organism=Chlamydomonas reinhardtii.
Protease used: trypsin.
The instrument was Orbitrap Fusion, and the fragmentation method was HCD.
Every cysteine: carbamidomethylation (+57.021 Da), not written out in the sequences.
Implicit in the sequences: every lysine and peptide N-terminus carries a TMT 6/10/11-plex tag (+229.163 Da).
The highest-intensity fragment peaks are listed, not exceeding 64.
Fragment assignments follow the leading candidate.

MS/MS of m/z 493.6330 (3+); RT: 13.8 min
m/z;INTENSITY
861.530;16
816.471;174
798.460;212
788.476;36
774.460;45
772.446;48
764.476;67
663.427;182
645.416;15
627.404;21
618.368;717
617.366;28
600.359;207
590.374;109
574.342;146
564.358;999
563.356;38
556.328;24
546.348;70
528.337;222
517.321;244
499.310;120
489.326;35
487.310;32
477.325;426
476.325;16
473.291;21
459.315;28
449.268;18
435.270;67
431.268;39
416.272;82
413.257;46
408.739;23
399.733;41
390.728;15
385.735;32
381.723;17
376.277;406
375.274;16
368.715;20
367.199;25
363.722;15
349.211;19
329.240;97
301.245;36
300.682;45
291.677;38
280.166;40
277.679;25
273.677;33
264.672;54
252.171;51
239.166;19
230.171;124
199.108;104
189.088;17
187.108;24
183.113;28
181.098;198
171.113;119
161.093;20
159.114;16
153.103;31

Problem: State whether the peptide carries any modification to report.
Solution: No modification to report.

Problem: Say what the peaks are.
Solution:
m/z 376.277: y1
m/z 477.325: y2
m/z 239.166: y2 2+
m/z 564.358: y3
m/z 663.427: y4
m/z 764.476: y5
m/z 861.530: y6
m/z 431.268: y6 2+
m/z 329.240: b1
m/z 416.272: b2
m/z 517.321: b3
m/z 618.368: b4
m/z 816.471: b6
m/z 459.315: y2-H2O
m/z 546.348: y3-H2O
m/z 273.677: y3-H2O 2+
m/z 645.416: y4-H2O
m/z 499.310: b3-H2O
m/z 600.359: b4-H2O
m/z 798.460: b6-H2O
m/z 301.245: a1
m/z 489.326: a3
m/z 590.374: a4
m/z 788.476: a6
m/z 159.114: int. VS-CO
m/z 161.093: int. ST-CO
m/z 171.113: int. TP-CO
m/z 181.098: int. TP-H2O
m/z 187.108: int. VS
m/z 189.088: int. ST
m/z 199.108: int. TP
m/z 230.171: cleaved tag

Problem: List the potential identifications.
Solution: VSTTPTVSTK - 99%

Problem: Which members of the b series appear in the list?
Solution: b1, b2, b3, b4 and b6.